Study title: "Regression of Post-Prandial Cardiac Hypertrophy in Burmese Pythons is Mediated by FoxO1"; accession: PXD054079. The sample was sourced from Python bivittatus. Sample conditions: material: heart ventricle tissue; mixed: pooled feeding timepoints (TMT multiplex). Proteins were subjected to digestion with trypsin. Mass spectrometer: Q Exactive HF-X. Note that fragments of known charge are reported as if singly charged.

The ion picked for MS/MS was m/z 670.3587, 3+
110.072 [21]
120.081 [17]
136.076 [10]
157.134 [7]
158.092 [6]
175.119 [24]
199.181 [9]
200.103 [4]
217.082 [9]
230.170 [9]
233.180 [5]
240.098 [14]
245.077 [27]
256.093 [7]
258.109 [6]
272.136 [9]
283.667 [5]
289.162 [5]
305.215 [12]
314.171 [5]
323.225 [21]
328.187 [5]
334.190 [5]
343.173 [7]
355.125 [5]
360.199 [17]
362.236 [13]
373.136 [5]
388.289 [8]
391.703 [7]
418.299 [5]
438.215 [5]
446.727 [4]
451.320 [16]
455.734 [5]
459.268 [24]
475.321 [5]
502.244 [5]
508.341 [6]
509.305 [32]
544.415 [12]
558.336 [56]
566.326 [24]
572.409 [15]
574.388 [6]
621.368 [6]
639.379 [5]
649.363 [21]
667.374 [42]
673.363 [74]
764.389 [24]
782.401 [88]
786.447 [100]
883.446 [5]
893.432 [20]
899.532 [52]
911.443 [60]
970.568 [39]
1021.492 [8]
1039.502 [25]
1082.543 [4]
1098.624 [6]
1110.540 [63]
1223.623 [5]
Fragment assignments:
- 175.119: y(1)
- 289.162: y(2)
- 360.199: y(3)
- 459.268: y(4)
- 558.336: y(5)
- 673.363: y(6)
- 786.447: y(7)
- 899.532: y(8)
- 970.568: y(9)
- 1098.624: y(10)
- 362.236: b(1)
- 509.305: b(2)
- 566.326: b(3)
- 667.374: b(4)
- 782.401: b(5)
- 911.443: b(6)
- 1039.502: b(7)
- 1110.540: b(8)
- 1223.623: b(9)
- 158.092: y(1)-NH3
- 272.136: y(2)-NH3
- 343.173: y(3)-NH3
- 649.363: b(4)-H2O
- 764.389: b(5)-H2O
- 893.432: b(6)-H2O
- 1021.492: b(7)-H2O
- 639.379: a(4)
- 883.446: a(6)
- 1082.543: a(8)
- 200.103: int QA
- 217.082: int TD
- 240.098: int EQ-H2O
- 245.077: int DE
- 258.109: int EQ
- 314.171: int DVV
- 328.187: int IDV
- 355.125: int DEQ-H2O
- 373.136: int DEQ
- 120.081: imm F
- 305.215: tag ion
Ranking:
- (+304.21)-GFGTDEQAIIDVVANR | very strong
Elemental formula: C81[13C]7H142N22[15N]2O29
Monoisotopic mass: 2008.0550 Da
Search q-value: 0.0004
Protein: Annexin (ANXA7, A0A9F2REH5)
Residues: 171-186
Observed mass: 2008.054 Da
Stretches of unproven order: none